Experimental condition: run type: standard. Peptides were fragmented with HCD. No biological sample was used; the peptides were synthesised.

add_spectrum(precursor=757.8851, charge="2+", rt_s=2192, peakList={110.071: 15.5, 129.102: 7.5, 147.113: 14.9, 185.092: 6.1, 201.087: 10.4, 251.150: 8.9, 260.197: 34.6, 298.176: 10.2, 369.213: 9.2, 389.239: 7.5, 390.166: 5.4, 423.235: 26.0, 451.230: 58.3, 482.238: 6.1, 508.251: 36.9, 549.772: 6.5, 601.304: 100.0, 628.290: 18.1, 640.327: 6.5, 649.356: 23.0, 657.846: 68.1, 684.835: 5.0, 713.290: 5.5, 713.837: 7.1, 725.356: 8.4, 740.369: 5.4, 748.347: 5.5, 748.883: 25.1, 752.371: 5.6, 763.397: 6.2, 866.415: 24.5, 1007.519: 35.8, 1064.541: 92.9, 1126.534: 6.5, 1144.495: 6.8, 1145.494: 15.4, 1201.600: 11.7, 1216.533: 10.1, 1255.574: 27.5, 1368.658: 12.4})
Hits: {"AELHGPFNPYELK": "99%"}
Modifications: none
Formula: C71H103N17O20
Monoisotopic mass: 1513.7565 Da
Matched intensity: 87%
Order not shown by the fragments: A1-E2, P6-F7
Identified fragments:
- 147.113: y1
- 260.197: y2
- 389.239: y3
- 649.356: y5
- 763.397: y6
- 1007.519: y8
- 1064.541: y9
- 1201.600: y10
- 601.304: y10++
- 657.846: y11++
- 201.087: b2
- 451.230: b4
- 508.251: b5
- 752.371: b7
- 866.415: b8
- 482.238: b9++
- 1126.534: b10
- 1255.574: b11
- 628.290: b11++
- 1368.658: b12
- 684.835: b12++
- 129.102: y1-H2O
- 423.235: a4
- 748.883: precursor-H2O++
- 251.150: int LH
- 390.166: int PYE
- 110.071: Imm-H